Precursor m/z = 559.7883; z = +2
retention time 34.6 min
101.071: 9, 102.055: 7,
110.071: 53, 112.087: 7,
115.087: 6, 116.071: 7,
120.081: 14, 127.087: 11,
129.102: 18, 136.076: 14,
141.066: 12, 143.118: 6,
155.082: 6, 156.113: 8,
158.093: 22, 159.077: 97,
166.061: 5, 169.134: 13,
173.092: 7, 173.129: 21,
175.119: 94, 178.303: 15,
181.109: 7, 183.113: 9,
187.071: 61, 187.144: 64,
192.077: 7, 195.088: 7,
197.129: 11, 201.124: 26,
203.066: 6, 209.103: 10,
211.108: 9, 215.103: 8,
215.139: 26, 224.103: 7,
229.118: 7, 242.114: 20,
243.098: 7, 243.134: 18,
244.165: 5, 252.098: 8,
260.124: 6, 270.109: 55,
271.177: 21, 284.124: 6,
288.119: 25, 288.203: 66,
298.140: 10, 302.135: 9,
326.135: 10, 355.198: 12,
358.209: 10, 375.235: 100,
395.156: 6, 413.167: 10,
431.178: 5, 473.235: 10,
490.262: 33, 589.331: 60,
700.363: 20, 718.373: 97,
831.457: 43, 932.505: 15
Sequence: DATLEVDSIR
ID confidence: 0.99
Modified residues: none
Chemical formula: C46H79N13O19
Monoisotopic mass: 1117.5615 Da
Precursor mass error: +0.5 ppm
Share of listed intensity explained: 77%
Bonds covered: 8 of 9
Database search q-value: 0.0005
Protein's organism: Scylla paramamosain
Stretches of unproven order: D1-A2
Peak assignments: imm. E = 102.055; imm. R-NH3 = 112.087; int AT-H2O = 155.082; y1-NH3 = 158.093; a2 = 159.077; int AT = 173.092; int SI-CO = 173.129; y1 = 175.119; int SI-H2O = 183.113; b2 = 187.071; int TL-CO = 187.144; int TL-H2O = 197.129; int SI = 201.124; int DS = 203.066; int EV-H2O = 211.108; int VD = 215.103; int TL = 215.139; int EV = 229.118; int LE = 243.134; a3 = 260.124; b3-H2O = 270.109; y2-NH3 = 271.177; int VDS-H2O = 284.124; b3 = 288.119; y2 = 288.203; int VDS = 302.135; y3-NH3 = 358.209; y3 = 375.235; int EVDS = 431.178; y4-NH3 = 473.235; y4 = 490.262; y5 = 589.331; y6-H2O = 700.363; y6 = 718.373; y7 = 831.457; y8 = 932.505

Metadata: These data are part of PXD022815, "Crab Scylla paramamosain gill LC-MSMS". The biological material was derived from Scylla paramamosain. The enzyme used for digestion was trypsin. Tandem mass spectra were obtained on Orbitrap Fusion Lumos by means of HCD fragmentation.